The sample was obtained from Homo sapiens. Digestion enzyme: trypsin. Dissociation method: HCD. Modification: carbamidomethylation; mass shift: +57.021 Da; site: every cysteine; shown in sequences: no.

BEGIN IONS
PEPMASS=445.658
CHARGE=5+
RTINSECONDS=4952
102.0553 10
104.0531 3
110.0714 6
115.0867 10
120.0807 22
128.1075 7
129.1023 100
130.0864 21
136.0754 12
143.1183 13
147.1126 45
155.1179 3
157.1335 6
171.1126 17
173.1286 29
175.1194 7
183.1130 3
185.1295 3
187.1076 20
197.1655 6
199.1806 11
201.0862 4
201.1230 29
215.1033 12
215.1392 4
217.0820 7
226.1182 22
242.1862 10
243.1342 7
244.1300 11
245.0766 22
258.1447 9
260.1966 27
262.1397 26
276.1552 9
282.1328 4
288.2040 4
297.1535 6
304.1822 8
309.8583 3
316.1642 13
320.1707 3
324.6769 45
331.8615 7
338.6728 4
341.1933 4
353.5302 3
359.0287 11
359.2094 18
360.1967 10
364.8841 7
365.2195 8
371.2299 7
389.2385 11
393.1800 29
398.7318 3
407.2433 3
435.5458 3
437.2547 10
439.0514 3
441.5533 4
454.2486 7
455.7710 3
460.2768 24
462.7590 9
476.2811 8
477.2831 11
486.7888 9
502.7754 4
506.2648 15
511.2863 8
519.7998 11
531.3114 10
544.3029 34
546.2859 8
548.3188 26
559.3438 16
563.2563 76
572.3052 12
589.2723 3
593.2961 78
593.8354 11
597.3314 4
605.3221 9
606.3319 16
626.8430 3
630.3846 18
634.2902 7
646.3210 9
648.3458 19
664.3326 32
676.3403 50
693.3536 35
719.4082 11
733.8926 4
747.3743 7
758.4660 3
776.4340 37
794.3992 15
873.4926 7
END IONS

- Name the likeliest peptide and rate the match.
  KLKEDKAPQVDVDKAVAELK
Match confidence: very high

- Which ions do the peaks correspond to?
  147.1126 (y1), 260.1966 (y2), 389.2385 (y3), 460.2768 (y4), 559.3438 (y5), 630.3846 (y6), 437.2547 (y8++), 486.7888 (y9++), 544.3029 (y10++), 593.8354 (y11++), 242.1862 (b2), 407.2433 (b7++), 455.7710 (b8++), 304.1822 (b8+++), 519.7998 (b9++), 626.8430 (b11++), 733.8926 (b13++), 129.1023 (y1-H2O), 130.0864 (y1-NH3), 371.2299 (y3-H2O), 398.7318 (b7-NH3++), 511.2863 (b9-NH3++), 297.1535 (int APQ), 102.0553 (E immonium)